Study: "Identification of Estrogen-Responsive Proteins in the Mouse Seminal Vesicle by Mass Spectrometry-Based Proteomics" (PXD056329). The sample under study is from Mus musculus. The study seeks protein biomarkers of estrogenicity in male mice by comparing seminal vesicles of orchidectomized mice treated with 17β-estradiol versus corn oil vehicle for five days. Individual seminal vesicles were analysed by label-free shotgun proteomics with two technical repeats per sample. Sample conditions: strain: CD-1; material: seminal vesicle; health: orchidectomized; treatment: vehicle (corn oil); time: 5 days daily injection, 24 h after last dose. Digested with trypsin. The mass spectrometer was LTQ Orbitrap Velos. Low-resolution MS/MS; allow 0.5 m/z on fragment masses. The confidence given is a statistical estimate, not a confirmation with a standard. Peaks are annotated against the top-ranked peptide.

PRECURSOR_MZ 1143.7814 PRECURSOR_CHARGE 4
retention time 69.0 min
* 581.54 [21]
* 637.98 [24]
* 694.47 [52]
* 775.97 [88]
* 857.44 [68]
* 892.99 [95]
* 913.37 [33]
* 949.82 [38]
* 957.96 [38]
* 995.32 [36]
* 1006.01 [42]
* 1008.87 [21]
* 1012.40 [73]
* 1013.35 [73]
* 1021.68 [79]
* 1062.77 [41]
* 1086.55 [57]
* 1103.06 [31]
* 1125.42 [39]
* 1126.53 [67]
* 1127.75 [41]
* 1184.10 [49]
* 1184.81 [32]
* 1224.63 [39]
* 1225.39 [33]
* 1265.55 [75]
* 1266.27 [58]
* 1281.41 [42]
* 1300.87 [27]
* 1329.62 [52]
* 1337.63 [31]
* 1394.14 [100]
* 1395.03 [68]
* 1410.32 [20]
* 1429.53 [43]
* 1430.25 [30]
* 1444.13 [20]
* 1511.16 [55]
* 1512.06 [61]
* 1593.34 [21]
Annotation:
1006.01 y17^2+
1062.77 y18^2+ +I
1184.10 y20^2+ +NE
1265.55 y21^2+ +Y
1329.62 y22^2+ +Q
1394.14 y23^2+ +E
1429.53 y24^2+ +A
1511.16 y25^2+ +Y
581.54 b9^2+
637.98 b10^2+ +L
694.47 b11^2+ +L
775.97 b12^2+ +Y
857.44 b13^2+ +Y
892.99 b14^2+ +A
1021.68 b16^2+ +EQ
1103.06 b17^2+ +Y
1224.63 b19^2+ +NE
1281.41 b20^2+ +I
1337.63 b21^2+ +L
1444.13 b23-17^2+
Rank 1: RHPYFYAPELLYYAEQYNEILTQC(cam)C(cam)AEADKESC(cam)LTPK isolated at M+1 (0.90)
Modifications: carbamidomethylation on C24, carbamidomethylation on C25 and carbamidomethylation on C33 | Formula: C204H300N50O64S3 | Calculated monoisotopic mass: 4570.0920 Da | Protein match: Albumin (Alb, P07724) | Protein positions: 169-205 | Taxon: Mus musculus | Order not shown by the fragments: R1-E9, N18-E19, T22-K37